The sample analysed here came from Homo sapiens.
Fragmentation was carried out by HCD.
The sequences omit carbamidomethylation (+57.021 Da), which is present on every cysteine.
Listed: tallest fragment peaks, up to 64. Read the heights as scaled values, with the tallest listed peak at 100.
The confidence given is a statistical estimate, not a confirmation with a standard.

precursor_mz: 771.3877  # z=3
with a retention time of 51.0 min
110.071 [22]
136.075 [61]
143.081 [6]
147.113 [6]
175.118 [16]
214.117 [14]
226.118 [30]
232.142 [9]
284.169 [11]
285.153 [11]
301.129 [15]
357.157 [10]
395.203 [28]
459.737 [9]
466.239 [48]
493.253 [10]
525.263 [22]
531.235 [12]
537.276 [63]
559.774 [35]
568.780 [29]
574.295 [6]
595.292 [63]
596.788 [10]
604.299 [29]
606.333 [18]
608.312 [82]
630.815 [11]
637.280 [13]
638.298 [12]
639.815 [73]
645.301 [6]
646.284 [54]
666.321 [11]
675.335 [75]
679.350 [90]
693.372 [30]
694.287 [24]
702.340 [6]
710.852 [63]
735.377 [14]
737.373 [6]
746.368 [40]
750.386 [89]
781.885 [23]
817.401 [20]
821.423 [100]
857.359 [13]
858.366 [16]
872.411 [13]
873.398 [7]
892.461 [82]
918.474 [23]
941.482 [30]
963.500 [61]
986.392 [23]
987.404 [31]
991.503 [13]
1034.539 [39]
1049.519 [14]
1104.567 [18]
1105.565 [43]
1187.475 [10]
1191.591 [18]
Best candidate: AGLHNISPQMSAAAAAAAAAAAYGR, probability 99%
Explained intensity: 80%; Cleavages seen: 19 of 24; Protein match: Transducin-like enhancer protein 4 (TLE4, Q04727); Position in protein: 394-418; Protein's organism: Homo sapiens; Neutral mass: 2311.141 Da; Residues the ladder does not order: A1-N5, P8-Q9
Annotated peaks:
110.071 [22] imm(H)
136.075 [61] imm(Y)
143.081 [6] int(AA)
147.113 [6] ?
175.118 [16] y1+
214.117 [14] int(AAA)
226.118 [30] int(PQ)
232.142 [9] y2+
284.169 [11] ?
285.153 [11] int(AAAA)
301.129 [15] ?
357.157 [10] int(PQM)
395.203 [28] y3+
459.737 [9] b9++
466.239 [48] y4+
493.253 [10] b5+
525.263 [22] b10++
531.235 [12] ?
537.276 [63] y5+
559.774 [35] b11-H2O++
568.780 [29] b11++
574.295 [6] ?
595.292 [63] b12-H2O++
596.788 [10] ?
604.299 [29] b12++
606.333 [18] b6+
608.312 [82] y6+
630.815 [11] b13-H2O++
637.280 [13] ?
638.298 [12] ?
639.815 [73] b13++
645.301 [6] ?
646.284 [54] ?
666.321 [11] b14-H2O++
675.335 [75] b14++
679.350 [90] y7+
693.372 [30] b7+
694.287 [24] ?
702.340 [6] b15-NH3++
710.852 [63] b15++
735.377 [14] ?
737.373 [6] b16-H2O++
746.368 [40] b16++
750.386 [89] y8+
781.885 [23] b17++
817.401 [20] b18++
821.423 [100] y9+
857.359 [13] ?
858.366 [16] ?
872.411 [13] ?
873.398 [7] ?
892.461 [82] y10+
918.474 [23] b9+
941.482 [30] ?
963.500 [61] y11+
986.392 [23] ?
987.404 [31] ?
991.503 [13] ?
1034.539 [39] y12+
1049.519 [14] b10+
1104.567 [18] ?
1105.565 [43] y13+
1187.475 [10] ?
1191.591 [18] ?